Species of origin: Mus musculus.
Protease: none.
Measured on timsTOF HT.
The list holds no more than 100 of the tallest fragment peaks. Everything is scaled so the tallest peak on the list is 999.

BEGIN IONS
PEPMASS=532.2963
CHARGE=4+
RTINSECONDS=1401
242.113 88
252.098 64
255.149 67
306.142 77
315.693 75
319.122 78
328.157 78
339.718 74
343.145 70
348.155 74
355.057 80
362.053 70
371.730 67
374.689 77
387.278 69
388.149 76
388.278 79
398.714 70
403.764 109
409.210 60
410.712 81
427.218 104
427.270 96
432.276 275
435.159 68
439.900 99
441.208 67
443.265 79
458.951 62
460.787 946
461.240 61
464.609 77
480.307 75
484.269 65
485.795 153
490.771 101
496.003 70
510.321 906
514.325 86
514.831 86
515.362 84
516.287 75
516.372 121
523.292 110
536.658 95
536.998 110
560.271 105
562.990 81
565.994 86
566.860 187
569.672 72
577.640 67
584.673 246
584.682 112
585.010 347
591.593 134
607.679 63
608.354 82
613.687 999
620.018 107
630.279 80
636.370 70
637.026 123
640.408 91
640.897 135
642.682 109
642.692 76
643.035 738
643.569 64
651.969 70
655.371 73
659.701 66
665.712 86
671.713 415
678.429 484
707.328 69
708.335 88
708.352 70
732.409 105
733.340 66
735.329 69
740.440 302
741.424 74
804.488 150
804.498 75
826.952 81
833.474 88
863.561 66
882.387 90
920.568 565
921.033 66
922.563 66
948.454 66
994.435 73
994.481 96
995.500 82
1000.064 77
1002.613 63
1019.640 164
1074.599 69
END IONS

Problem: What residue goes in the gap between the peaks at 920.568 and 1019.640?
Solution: A residue mass of 99.068, that of valine (V), matches the observed gap of 99.072.

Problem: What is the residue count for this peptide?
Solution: A total of 20 residues.

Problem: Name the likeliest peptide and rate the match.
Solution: (ac)-ASSSGSKAEFIVGGKYKLVR
P(correct): 0.99
Not ruled out: none

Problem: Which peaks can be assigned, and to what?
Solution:
m/z 319.122: internal SSSG
m/z 339.718: y5^2
m/z 348.155: internal AEF
m/z 387.278: y3
m/z 403.764: y6^2
m/z 427.270: y11^3
m/z 432.276: y7^2
m/z 460.787: y8^2
m/z 461.240: internal AEFI
m/z 510.321: y9^2
m/z 515.362: y4
m/z 536.658: y14^3
m/z 566.860: y10^2
m/z 584.673: y16^3
m/z 585.010: y16^3 13C
m/z 613.687: y17^3
m/z 630.279: b7-NH3
m/z 640.408: y11^2
m/z 642.692: y18^3
m/z 671.713: y19^3
m/z 678.429: y5
m/z 740.440: y13^2
m/z 804.488: y14^2
m/z 863.561: y7
m/z 920.568: y8
m/z 994.435: b10
m/z 1002.613: y9-NH3
m/z 1019.640: y9